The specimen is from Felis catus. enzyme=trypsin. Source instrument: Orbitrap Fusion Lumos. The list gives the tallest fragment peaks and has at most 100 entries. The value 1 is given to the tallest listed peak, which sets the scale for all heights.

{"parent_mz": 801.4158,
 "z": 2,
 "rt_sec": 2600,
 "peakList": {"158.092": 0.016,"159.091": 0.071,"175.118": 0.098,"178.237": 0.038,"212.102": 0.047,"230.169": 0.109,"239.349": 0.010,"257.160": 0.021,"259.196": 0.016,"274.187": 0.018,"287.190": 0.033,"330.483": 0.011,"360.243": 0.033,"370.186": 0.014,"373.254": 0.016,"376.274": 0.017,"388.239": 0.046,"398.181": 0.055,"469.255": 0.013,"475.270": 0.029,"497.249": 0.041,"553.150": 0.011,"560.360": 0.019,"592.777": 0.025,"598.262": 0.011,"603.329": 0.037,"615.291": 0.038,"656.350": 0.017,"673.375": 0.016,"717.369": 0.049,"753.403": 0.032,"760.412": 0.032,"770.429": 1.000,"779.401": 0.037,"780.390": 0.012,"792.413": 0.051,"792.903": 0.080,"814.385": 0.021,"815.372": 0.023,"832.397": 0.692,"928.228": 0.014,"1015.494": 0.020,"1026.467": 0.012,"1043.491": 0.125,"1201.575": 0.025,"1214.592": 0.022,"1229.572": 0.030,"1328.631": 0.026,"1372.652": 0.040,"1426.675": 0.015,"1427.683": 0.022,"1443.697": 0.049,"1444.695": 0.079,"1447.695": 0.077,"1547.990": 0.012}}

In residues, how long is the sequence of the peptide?
12 amino acid residues.

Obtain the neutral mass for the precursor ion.
It comes to 1600.817 Da, via (m/z − 1.00728) × 2.

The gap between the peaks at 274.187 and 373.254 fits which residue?
That is a gap of 99.067, so it matches valine (V) (residue mass 99.068).

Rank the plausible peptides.
[TMT6plex]-GTSQNDPNWVVR [very strong]

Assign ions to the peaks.
y1 = 175.118 | y2 = 274.187 | y3 = 373.254 | y5 = 673.375 | y6 = 770.429 | y10 = 1214.592 | b1 = 287.190 | b2 = 388.239 | b3 = 475.270 | b4 = 603.329 | b5 = 717.369 | b6 = 832.397 | b8 = 1043.491 | b9 = 1229.572 | b10 = 1328.631 | y1-NH3 = 158.092 | y2-NH3 = 257.160 | y5-NH3 = 656.350 | y6-NH3 = 753.403 | b6-H2O = 814.385 | b6-NH3 = 815.372 | b8-NH3 = 1026.467 | a1 = 259.196 | a2 = 360.243 | a8 = 1015.494 | a9 = 1201.575 | prec-H2O^2+ = 792.413 | prec-NH3^2+ = 792.903 | PN internal = 212.102 | PNW internal = 398.181 | PNWV internal = 497.249 | imm W = 159.091 | intact tag = 230.169

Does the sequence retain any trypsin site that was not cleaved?
Zero.

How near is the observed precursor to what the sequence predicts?
Against the calculated m/z of 801.4153, the error is +0.6 ppm.

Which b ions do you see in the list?
b1, b2, b3, b4, b5, b6, b8, b9 and b10.